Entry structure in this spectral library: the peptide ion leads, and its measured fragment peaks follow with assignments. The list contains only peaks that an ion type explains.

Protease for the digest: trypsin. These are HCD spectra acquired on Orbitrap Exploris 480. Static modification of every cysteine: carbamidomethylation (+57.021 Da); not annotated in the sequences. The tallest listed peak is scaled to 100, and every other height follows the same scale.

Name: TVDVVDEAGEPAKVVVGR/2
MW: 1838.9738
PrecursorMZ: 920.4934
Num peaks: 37
173.1282 22 a2
175.1191 9 y1
187.1072 9 int VD-CO
201.1230 23 b2
215.1013 12 int VD
232.1400 18 y2
314.1719 9 int VDV
316.1500 73 b3
331.2091 14 y3
387.2240 23 a4
397.2085 9 b4-H2O
415.2192 58 b4
430.2758 23 y4
496.2759 9 b5-H2O
514.2877 14 b5
529.3454 14 y5
606.3441 13 y12++
629.3118 12 b6
663.8555 16 y13++
713.3907 22 y14++
740.3483 10 b7-H2O
758.3587 10 b7
762.9218 25 y15++
811.3840 13 b8-H2O
820.4339 50 y16++
825.5303 100 y8
886.4122 7 b9
911.4858 22 prec-H2O++
954.5718 17 y9
1011.5936 90 y10
1015.4583 10 b10
1082.6305 63 y11
1211.6735 40 y12
1326.7017 97 y13
1410.7063 11 b14
1425.7706 50 y14
1639.8644 10 y16
How sure: 99%